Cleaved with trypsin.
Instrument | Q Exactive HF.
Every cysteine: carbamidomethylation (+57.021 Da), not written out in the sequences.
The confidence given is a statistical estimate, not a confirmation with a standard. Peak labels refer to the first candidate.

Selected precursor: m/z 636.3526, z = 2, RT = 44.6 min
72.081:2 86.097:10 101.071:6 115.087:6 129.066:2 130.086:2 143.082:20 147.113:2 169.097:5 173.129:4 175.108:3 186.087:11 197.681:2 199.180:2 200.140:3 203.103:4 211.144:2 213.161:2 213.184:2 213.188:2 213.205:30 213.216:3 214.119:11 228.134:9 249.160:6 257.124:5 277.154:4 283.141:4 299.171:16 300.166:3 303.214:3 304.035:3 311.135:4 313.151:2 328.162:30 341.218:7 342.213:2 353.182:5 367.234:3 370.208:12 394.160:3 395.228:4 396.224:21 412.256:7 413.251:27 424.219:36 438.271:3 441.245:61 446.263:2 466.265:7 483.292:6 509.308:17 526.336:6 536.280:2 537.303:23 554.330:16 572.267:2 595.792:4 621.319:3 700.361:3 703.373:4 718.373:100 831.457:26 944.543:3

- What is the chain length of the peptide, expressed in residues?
  14 residues.

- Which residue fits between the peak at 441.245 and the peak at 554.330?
  The match is leucine or isoleucine (L/I): gap 113.085, residue mass 113.084.

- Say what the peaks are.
  m/z 147.113: y1
m/z 621.319: y7
m/z 718.373: y8
m/z 831.457: y9
m/z 944.543: y10
m/z 143.082: b2
m/z 214.119: b3
m/z 328.162: b4
m/z 441.245: b5
m/z 554.330: b6
m/z 130.086: y1-NH3
m/z 200.140: y2-H2O
m/z 700.361: y8-H2O
m/z 311.135: b4-NH3
m/z 424.219: b5-NH3
m/z 537.303: b6-NH3
m/z 115.087: a2
m/z 300.166: a4
m/z 413.251: a5
m/z 526.336: a6
m/z 101.071: internal GA-CO
m/z 129.066: internal GA
m/z 186.087: internal AN
m/z 211.144: internal IP
m/z 228.134: internal NI
m/z 257.124: internal AAN
m/z 299.171: internal ANI
m/z 341.218: internal NII
m/z 370.208: internal AANI
m/z 412.256: internal ANII
m/z 438.271: internal NIIP
m/z 86.097: L/I immonium

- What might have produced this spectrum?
  AAANIIPSSTGAAK 99%

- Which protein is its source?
  Glyceraldehyde-3-phosphate dehydrogenase (CNAG_06699, J9VRH1), residues 201 to 214.

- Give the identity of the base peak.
  The signal at m/z 718.373 corresponds to y8, namely the last 8 residues (PSSTGAAK), charge 1+.

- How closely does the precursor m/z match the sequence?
  The calculated m/z comes out at 636.3513, for an error of +2.0 ppm.